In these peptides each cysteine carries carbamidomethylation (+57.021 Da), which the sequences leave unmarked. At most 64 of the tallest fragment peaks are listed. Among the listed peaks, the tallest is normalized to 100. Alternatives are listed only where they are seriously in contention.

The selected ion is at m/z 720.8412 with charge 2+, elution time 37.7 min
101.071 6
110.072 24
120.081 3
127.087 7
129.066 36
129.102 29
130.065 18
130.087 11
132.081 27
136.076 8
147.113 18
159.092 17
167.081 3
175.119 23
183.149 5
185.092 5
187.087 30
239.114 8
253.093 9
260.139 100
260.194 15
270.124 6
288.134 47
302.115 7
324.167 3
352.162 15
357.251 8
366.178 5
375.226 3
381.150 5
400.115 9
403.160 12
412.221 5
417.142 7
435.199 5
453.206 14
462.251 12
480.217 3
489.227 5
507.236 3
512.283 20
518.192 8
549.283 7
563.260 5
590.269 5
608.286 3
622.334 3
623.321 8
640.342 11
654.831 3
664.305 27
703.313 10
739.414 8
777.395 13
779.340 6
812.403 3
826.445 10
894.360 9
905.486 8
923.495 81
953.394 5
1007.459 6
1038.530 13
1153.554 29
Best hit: TWDDPSVQHDIK, very strong
Mods: none
Monoisotopic mass: 1439.6681 Da
Explained intensity: 66%
Cleavages seen: 10 of 11
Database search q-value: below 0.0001
Source protein: Uncharacterized protein (DPMN_156142, A0A9D4FP92)
Order taken from the database: T1-W2
Explained peaks:
m/z 101.071: imm Q
m/z 110.072: imm H
m/z 129.102: y1-18
m/z 130.087: y1-17
m/z 147.113: y1
m/z 159.092: imm W
m/z 167.081: PS-18 internal
m/z 185.092: PS internal
m/z 253.093: HD internal
m/z 260.139: a2
m/z 260.194: y2
m/z 270.124: b2-18
m/z 288.134: b2
m/z 302.115: WD internal
m/z 366.178: HDI internal
m/z 375.226: y3
m/z 381.150: QHD internal
m/z 403.160: b3
m/z 412.221: PSVQ internal
m/z 417.142: WDD internal
m/z 462.251: y8^2
m/z 480.217: VQHD internal
m/z 512.283: y4
m/z 518.192: b4
m/z 622.334: y5-18
m/z 623.321: y5-17
m/z 640.342: y5
m/z 664.305: PSVQHD internal
m/z 739.414: y6
m/z 826.445: y7
m/z 905.486: y8-18
m/z 923.495: y8
m/z 1038.530: y9
m/z 1153.554: y10

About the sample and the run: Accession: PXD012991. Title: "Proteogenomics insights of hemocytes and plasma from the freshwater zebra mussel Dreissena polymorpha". Sample from Dreissena polymorpha. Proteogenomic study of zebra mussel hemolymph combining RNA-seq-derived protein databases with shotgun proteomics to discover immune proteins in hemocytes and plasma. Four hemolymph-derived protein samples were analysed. The peptides result from digestion with trypsin. Spectrometer: Q Exactive.